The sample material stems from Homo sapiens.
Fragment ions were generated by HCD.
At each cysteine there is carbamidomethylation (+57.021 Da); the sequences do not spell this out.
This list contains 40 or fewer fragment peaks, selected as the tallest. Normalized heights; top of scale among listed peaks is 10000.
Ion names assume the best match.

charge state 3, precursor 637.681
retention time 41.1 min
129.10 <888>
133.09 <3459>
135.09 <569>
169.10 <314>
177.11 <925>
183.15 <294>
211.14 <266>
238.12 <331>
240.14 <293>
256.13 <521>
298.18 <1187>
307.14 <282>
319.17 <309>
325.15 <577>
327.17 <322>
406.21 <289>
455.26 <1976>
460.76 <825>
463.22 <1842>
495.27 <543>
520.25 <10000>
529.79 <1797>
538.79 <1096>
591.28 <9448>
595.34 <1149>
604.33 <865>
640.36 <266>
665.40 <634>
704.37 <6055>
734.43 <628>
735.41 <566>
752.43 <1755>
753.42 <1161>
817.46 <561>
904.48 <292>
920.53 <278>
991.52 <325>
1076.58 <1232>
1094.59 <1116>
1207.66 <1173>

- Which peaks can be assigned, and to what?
  319.17 y3+ +GSR, 406.21 y4+ +S, 463.22 y5+ +G, 520.25 y6+ +G, 591.28 y7+ +A, 704.37 y8+ +L, 817.46 y9+ +L, 904.48 y10+ +S, 991.52 y11+ +S, 455.26 b5+, 665.40 b7+ +PL, 752.43 b8+ +S, 920.53 b10+ +PA, 460.76 b10++, 1094.59 b12+ +SS, 1207.66 b13+ +L, 604.33 b13++, 753.42 b17++, 734.43 b8-H2O+, 735.41 b8-NH3+, 495.27 b11-H2O++, 1076.58 b12-H2O+, 538.79 b12-H2O++, 595.34 b13-H2O++, 169.10 int(PA), 183.15 int(PL-CO), 211.14 int(PL), 238.12 int(SPA-H2O), 240.14 int(PAA), 256.13 int(SPA), 298.18 int(PLS), 327.17 int(SPAA)

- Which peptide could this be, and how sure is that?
  KSPAAPLSPASSLLAGGSGSR, 0.99

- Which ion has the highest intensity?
  For m/z 520.25, the assignment is y6+: the last 6 residues (GGSGSR), charge 1+.

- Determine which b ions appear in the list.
  b5, b7, b8, b10, b12, b13 and b17.